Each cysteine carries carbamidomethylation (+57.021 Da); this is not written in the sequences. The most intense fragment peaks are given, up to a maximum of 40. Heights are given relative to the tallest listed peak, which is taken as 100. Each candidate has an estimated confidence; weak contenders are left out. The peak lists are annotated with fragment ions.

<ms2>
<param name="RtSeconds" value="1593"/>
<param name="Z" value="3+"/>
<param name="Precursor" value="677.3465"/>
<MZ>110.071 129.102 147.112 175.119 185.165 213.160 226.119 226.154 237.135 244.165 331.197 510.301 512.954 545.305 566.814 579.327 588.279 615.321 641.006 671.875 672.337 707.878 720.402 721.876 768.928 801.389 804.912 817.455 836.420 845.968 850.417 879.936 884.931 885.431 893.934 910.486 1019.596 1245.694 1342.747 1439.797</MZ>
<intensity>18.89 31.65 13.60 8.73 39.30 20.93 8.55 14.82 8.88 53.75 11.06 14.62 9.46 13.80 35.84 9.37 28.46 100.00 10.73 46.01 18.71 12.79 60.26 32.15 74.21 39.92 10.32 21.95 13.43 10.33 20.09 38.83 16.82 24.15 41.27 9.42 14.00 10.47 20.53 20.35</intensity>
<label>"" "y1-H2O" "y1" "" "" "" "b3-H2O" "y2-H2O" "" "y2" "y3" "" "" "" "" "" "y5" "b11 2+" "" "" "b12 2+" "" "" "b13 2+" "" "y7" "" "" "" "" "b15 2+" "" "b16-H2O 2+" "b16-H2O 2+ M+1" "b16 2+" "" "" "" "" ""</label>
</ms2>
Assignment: GSVFLRNPSRN[Deamidated]NVPCSPK
Posterior probability: 80%
Lower-ranked matches: GSVFLRN[Deamidated]PSRNNVPCSPK [5%]
Positional isomers that this scan does not fully resolve.
Precursor neutral mass: 2029.018 Da

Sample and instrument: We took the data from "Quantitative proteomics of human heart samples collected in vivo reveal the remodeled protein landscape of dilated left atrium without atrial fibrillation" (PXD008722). Sample source (organism): Homo sapiens. Sample details: material: right atrium biopsy; clinical group: mitral valve regurgitation; fraction: 11. Cleavage enzyme: trypsin. Note that the data were acquired on Q Exactive with HCD fragmentation.